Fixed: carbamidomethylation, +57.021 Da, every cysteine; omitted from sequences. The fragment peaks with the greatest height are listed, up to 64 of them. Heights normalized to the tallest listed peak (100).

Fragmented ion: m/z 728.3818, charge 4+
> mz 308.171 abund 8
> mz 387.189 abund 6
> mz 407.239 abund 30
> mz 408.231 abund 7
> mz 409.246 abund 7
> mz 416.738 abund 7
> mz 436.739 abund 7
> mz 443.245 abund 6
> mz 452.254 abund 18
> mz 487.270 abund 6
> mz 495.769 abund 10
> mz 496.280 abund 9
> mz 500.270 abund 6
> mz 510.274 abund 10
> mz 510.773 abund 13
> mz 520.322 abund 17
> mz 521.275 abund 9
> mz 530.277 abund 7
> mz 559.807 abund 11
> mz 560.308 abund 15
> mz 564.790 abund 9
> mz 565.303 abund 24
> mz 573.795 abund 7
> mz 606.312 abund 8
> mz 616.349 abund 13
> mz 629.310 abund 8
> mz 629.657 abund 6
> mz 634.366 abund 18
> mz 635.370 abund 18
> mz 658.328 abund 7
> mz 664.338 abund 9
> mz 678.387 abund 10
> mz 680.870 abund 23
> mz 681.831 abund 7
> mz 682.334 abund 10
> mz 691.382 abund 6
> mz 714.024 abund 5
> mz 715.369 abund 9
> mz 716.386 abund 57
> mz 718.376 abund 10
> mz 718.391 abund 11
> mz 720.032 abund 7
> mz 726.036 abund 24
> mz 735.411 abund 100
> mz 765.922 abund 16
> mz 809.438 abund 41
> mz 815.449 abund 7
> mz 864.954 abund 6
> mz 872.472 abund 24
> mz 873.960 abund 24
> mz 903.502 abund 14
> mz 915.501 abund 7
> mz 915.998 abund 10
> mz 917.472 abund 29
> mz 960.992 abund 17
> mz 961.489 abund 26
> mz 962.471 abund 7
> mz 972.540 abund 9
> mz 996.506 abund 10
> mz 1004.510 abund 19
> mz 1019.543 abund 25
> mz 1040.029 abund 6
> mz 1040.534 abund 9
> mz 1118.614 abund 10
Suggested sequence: GIHVINTPASSSESVAELVFGHLFSGVR [99%]
Calculated monoisotopic mass: 2909.5036 Da
Precursor mass error: -1.9 ppm
Share of listed intensity explained: 77%
Bonds covered: 21 of 27
Observed mass: 2909.498 Da
Fragment assignments:
> mz 308.171 abund 8 [b3]
> mz 387.189 abund 6 [int ESVA]
> mz 407.239 abund 30 [b4]
> mz 408.231 abund 7 [y7^2]
> mz 409.246 abund 7 [unassigned]
> mz 416.738 abund 7 [b8^2]
> mz 436.739 abund 7 [y8^2]
> mz 443.245 abund 6 [b9-H2O^2]
> mz 452.254 abund 18 [b9^2]
> mz 487.270 abund 6 [unassigned]
> mz 495.769 abund 10 [b10^2]
> mz 496.280 abund 9 [unassigned]
> mz 500.270 abund 6 [unassigned]
> mz 510.274 abund 10 [y9^2]
> mz 510.773 abund 13 [unassigned]
> mz 520.322 abund 17 [b5]
> mz 521.275 abund 9 [unassigned]
> mz 530.277 abund 7 [b11-H2O^2]
> mz 559.807 abund 11 [y10^2]
> mz 560.308 abund 15 [unassigned]
> mz 564.790 abund 9 [unassigned]
> mz 565.303 abund 24 [y5]
> mz 573.795 abund 7 [b12-H2O^2]
> mz 606.312 abund 8 [unassigned]
> mz 616.349 abund 13 [y11^2]
> mz 629.310 abund 8 [unassigned]
> mz 629.657 abund 6 [unassigned]
> mz 634.366 abund 18 [b6]
> mz 635.370 abund 18 [unassigned]
> mz 658.328 abund 7 [unassigned]
> mz 664.338 abund 9 [unassigned]
> mz 678.387 abund 10 [y6]
> mz 680.870 abund 23 [y12^2]
> mz 681.831 abund 7 [b14-H2O^2]
> mz 682.334 abund 10 [b14-H2O^2 iso1]
> mz 691.382 abund 6 [unassigned]
> mz 714.024 abund 5 [unassigned]
> mz 715.369 abund 9 [unassigned]
> mz 716.386 abund 57 [y13^2]
> mz 718.376 abund 10 [unassigned]
> mz 718.391 abund 11 [b7-NH3]
> mz 720.032 abund 7 [unassigned]
> mz 726.036 abund 24 [y21^3]
> mz 735.411 abund 100 [b7]
> mz 765.922 abund 16 [y14^2]
> mz 809.438 abund 41 [y15^2]
> mz 815.449 abund 7 [y7]
> mz 864.954 abund 6 [y16-H2O^2]
> mz 872.472 abund 24 [y8]
> mz 873.960 abund 24 [y16^2]
> mz 903.502 abund 14 [b9]
> mz 915.501 abund 7 [unassigned]
> mz 915.998 abund 10 [unassigned]
> mz 917.472 abund 29 [y17^2]
> mz 960.992 abund 17 [y18^2]
> mz 961.489 abund 26 [y18^2 iso1]
> mz 962.471 abund 7 [unassigned]
> mz 972.540 abund 9 [unassigned]
> mz 996.506 abund 10 [unassigned]
> mz 1004.510 abund 19 [y19^2]
> mz 1019.543 abund 25 [y9]
> mz 1040.029 abund 6 [y20^2]
> mz 1040.534 abund 9 [y20^2 iso1]
> mz 1118.614 abund 10 [y10]

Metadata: Sample from Flavobacterium sp. F52. Sample conditions: strain: DSM2064 (UW101); material: whole cells; medium: minimal A medium with glucose. The protease here was trypsin. Acquired on Orbitrap Fusion.